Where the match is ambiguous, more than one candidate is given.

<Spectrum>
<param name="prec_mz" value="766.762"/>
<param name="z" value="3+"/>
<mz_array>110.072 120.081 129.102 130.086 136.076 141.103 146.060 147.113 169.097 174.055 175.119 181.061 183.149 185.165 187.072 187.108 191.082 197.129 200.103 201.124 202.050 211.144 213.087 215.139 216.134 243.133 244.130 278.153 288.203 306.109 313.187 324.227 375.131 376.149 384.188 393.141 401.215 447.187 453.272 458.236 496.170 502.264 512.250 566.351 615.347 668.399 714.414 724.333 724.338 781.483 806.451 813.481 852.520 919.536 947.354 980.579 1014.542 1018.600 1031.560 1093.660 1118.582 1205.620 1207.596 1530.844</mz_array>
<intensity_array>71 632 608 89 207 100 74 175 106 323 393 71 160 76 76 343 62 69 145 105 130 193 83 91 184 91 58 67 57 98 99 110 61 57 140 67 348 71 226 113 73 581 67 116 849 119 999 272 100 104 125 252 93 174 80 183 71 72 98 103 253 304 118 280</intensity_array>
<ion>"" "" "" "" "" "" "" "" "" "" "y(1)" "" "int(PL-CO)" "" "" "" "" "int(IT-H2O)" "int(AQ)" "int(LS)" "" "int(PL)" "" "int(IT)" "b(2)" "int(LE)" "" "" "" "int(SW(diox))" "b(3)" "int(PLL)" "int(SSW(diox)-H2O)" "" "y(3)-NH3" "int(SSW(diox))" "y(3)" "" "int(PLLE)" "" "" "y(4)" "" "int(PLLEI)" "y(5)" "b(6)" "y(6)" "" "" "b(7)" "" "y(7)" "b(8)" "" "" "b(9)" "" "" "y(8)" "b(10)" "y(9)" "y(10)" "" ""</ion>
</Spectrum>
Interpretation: SKPLLEIAQLSSW(diox)VVITPER (prob. 90%)
Mods: dioxidation on W13
Formula: C104H172N26O32
Calculated mass: 2297.2631 Da
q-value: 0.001
Measured neutral mass: 2297.264 Da
Order not fixed by the main ion series: S1-K2, L4-E6, P18-E19

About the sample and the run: The study's record names Spodoptera frugiperda and Trichoplusia ni. Conditions of this sample: strain: Sf21; material: cells; extract: tryptic peptides, high pH reversed-phase prefractionated; method: MaxQuant Andromeda peak list, HCD FTMS. The peptides result from digestion with trypsin. The peak lists were processed by MaxQuant, which moves fragments of known charge to their 1+ m/z.